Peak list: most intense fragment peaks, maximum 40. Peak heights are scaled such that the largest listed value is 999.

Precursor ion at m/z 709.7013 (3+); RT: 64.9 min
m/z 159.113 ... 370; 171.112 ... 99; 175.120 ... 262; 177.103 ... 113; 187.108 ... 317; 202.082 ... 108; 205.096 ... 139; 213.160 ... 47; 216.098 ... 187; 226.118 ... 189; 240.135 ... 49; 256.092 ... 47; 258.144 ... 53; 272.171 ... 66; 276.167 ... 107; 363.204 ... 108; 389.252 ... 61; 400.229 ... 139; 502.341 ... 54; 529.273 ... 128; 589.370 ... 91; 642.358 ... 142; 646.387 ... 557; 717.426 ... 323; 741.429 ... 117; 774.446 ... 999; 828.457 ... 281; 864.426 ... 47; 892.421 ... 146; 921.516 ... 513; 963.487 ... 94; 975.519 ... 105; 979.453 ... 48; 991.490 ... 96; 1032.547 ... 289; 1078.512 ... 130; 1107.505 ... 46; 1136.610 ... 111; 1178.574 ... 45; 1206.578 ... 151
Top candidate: VSGFSEREVSQFGAGSLITR - near certain, 99%
PTMs: none | Chemical formula: C92H147N27O31 | Theoretical neutral mass: 2126.0756 Da | Precursor error: +3.0 ppm | Cleavages seen: 13 of 19 | Order not fixed by the main ion series: V1-S2, G3-E8
Fragment ions:
m/z 159.113 ... 370 "a(2)+"; 171.112 ... 99 "n/a"; 175.120 ... 262 "y(1)+"; 177.103 ... 113 "internal-GF-CO"; 187.108 ... 317 "b(2)+"; 202.082 ... 108 "n/a"; 205.096 ... 139 "internal-GF"; 213.160 ... 47 "n/a"; 216.098 ... 187 "internal-SQ"; 226.118 ... 189 "b(3)-H2O+"; 240.135 ... 49 "internal-GSL-H2O"; 256.092 ... 47 "n/a"; 258.144 ... 53 "internal-GSL"; 272.171 ... 66 "n/a"; 276.167 ... 107 "y(2)+"; 363.204 ... 108 "n/a"; 389.252 ... 61 "y(3)+"; 400.229 ... 139 "n/a"; 502.341 ... 54 "y(4)+"; 529.273 ... 128 "n/a"; 589.370 ... 91 "y(5)+"; 642.358 ... 142 "n/a"; 646.387 ... 557 "y(6)+"; 717.426 ... 323 "y(7)+"; 741.429 ... 117 "n/a"; 774.446 ... 999 "y(8)+"; 828.457 ... 281 "n/a"; 864.426 ... 47 "a(8)+"; 892.421 ... 146 "b(8)+"; 921.516 ... 513 "y(9)+"; 963.487 ... 94 "a(9)+"; 975.519 ... 105 "n/a"; 979.453 ... 48 "n/a"; 991.490 ... 96 "b(9)+"; 1032.547 ... 289 "y(10)-NH3+"; 1078.512 ... 130 "b(10)+"; 1107.505 ... 46 "n/a"; 1136.610 ... 111 "y(11)+"; 1178.574 ... 45 "n/a"; 1206.578 ... 151 "b(11)+"

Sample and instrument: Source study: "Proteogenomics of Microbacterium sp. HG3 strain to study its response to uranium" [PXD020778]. Organism of origin: Microbacterium sp. Conditions of this sample: strain: HG3. Protein cleavage by trypsin. Measurements were performed with Q Exactive HF as the instrument.